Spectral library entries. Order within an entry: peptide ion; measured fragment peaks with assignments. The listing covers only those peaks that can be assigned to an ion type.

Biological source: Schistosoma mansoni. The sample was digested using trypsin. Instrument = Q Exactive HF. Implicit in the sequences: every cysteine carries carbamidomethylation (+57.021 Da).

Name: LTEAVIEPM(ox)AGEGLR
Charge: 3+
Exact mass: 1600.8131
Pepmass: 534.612
mz	Relative intensity	assignment
158.092	8	y_1-NH3
175.119	58	y_1
187.144	19	a_2
197.128	20	b_2-H2O
215.139	28	b_2
300.155	18	internal EAV
302.134	24	internal TEA
328.199	10	y_3-NH3
345.223	20	y_3
397.207	8	b_4-H2O
413.238	12	internal EAVI
474.266	21	y_4
531.288	54	y_5
602.325	100	y_6
685.365	34	y_7-CH4SO
749.359	21	y_7
782.413	96	y_8-CH4SO
846.413	24	y_8
911.456	16	y_9-CH4SO
975.458	15	y_9
Estimated probability: 99%

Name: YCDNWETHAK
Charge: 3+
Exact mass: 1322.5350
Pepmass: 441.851
mz	Relative intensity	assignment
102.055	10	imm E
110.071	29	imm H
129.102	20	y_1-H2O
130.086	8	y_1-NH3
133.042	8	imm C(cam)
136.075	100	imm Y
147.112	10	y_1
159.091	25	imm W
209.103	4	internal HA
218.149	9	y_2
239.113	8	internal TH
276.064	3	internal CD
310.151	3	internal THA
324.102	2	b_2
355.209	5	y_3
390.106	3	internal CDN
456.255	18	y_4
567.288	3	y_5-H2O
585.299	13	y_5
771.381	4	y_6
885.419	4	y_7
Estimated probability: 99%

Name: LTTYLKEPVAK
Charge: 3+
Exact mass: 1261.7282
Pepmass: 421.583
mz	Relative intensity	assignment
102.055	3	imm E
129.102	68	y_1-H2O
130.086	49	y_1-NH3
136.076	69	imm Y
147.112	37	y_1
175.107	18	internal TT-CO
185.091	10	internal TT-H2O
187.144	37	a_2
197.128	12	b_2-H2O
200.139	11	y_2-H2O
203.102	14	internal TT
215.138	11	b_2
218.149	45	y_2
237.123	66	internal TY-CO
240.134	3	internal KE-H2O
242.186	9	internal LK
249.159	15	internal YL-CO
258.144	3	internal KE
265.117	24	internal TY
268.164	11	internal PVA
277.154	2	internal YL
298.176	7	b_3-H2O
317.218	4	y_3
348.155	22	internal TTY-H2O
366.166	10	internal TTY
371.229	2	internal LKE
378.202	3	internal TYL
414.270	100	y_4
454.266	8	internal KEPV
524.805	6	y_9^2+
525.302	48	y_5-H2O
534.292	11	internal YLKE
543.312	38	y_5
671.407	80	y_6
784.491	78	y_7
831.454	3	b_7-H2O
947.555	58	y_8
Estimated probability: 99%

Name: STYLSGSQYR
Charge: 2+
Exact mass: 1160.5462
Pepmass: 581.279
mz	Relative intensity	assignment
86.097	21	imm L/I
101.071	7	imm Q
136.075	82	imm Y
158.092	3	y_1-NH3
161.092	7	a_2
171.076	2	b_2-H2O
175.118	10	y_1
189.087	4	b_2
321.155	3	y_2-NH3
334.139	16	b_3-H2O
352.149	4	b_3
553.273	2	y_4
610.294	24	y_5
697.326	100	y_6
810.406	42	y_7
973.473	22	y_8
Estimated probability: 99%